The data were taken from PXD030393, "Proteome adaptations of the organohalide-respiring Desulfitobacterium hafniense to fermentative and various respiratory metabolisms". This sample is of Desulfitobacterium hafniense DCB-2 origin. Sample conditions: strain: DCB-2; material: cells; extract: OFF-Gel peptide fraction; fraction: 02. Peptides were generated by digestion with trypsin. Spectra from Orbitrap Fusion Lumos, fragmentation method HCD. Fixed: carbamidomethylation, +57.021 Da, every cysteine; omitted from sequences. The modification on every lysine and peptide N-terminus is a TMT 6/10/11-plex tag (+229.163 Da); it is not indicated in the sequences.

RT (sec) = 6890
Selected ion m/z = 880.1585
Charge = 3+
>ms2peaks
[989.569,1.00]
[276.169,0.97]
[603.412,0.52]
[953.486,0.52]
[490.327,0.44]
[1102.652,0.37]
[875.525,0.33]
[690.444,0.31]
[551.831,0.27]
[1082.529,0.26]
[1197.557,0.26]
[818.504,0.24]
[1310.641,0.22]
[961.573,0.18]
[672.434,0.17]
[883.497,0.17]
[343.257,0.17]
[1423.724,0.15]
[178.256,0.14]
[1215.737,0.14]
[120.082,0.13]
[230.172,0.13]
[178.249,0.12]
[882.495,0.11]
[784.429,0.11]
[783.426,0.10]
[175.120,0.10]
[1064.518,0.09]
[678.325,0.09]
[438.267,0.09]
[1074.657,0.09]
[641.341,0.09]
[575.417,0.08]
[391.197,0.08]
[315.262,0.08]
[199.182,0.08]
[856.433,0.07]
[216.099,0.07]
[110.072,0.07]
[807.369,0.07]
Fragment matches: 175.120 -> y1, 276.169 -> y2, 391.197 -> y3, 641.341 -> y5, 856.433 -> y7, 953.486 -> y8, 1082.529 -> y9, 1197.557 -> y10, 1310.641 -> y11, 1423.724 -> y12, 343.257 -> b1, 490.327 -> b2, 603.412 -> b3, 690.444 -> b4, 818.504 -> b5, 875.525 -> b6, 989.569 -> b7, 1102.652 -> b8, 1215.737 -> b9, 1064.518 -> y9-H2O, 672.434 -> b4-H2O, 315.262 -> a1, 575.417 -> a3, 961.573 -> a7, 1074.657 -> a8, 216.099 -> internal-SQ, 678.325 -> internal-PTNHLD, 110.072 -> immonium H, 120.082 -> immonium F, 230.172 -> intact tag
ID: LFLSQGNLLLLDEPTNHLDTR - 0.99
Modifications: only the fixed ones | Elemental formula: C115[13C]4H193N30[15N]O36 | Error: +7.9 ppm | Backbone bonds with an ion: 18 of 20 | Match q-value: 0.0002 | Protein match: ABC transporter related (Dhaf_2470, B8FU84) | Taxon: Desulfitobacterium hafniense | Order not fixed by the main ion series: T15-N16, H17-L18